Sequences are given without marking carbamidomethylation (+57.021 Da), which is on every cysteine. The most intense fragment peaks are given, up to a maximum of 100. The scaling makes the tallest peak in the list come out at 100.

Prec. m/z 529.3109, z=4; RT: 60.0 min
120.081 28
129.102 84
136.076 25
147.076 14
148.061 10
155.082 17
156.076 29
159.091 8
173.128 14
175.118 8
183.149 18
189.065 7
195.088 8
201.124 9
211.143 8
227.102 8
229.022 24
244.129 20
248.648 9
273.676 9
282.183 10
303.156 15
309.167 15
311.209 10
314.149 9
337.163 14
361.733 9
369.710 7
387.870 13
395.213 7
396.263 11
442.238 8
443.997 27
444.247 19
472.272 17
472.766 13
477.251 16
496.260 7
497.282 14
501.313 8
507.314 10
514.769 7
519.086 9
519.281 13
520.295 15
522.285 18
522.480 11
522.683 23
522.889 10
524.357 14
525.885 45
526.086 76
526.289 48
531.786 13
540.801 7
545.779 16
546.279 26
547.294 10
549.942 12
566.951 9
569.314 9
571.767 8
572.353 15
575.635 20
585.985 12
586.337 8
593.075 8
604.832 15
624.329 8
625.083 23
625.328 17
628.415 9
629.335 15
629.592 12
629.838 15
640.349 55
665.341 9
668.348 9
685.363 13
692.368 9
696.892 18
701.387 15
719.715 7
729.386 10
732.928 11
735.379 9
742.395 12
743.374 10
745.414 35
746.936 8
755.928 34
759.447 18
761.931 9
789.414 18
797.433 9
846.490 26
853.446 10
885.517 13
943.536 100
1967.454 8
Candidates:
1) KGPLKTPIAAGHPSMNLLLR [0.99]
Precursor error: -2.3 ppm
Share of listed intensity explained: 24%
Bond coverage: 13 of 19
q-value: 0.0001
Protein match: Isocitrate dehydrogenase [NAD] subunit alpha, mitochondrial (IDH3A, P50213)
Residues: 96-115
Species: Homo sapiens
Ion assignments: 175.12 y1, 628.42 y5, 759.45 y6, 846.49 y7, 943.54 y8, 472.27 y8 2+, 540.80 y9 2+, 569.31 y10 2+, 604.83 y11 2+, 640.35 y12 2+, 696.89 y13 2+, 745.41 y14 2+, 497.28 y14 3+, 396.26 b4, 524.36 b5, 361.73 b7 2+, 282.18 PIA internal, 337.16 AAGH internal, 547.29 PIAAGH internal

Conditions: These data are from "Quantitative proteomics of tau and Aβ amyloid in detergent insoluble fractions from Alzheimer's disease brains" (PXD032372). The specimen is from Homo sapiens. The sample: material: frontal cortex; clinical group: Alzheimer's disease. Digestion of the proteins employed Lys-N. MS/MS on Orbitrap Eclipse, fragmentation by HCD.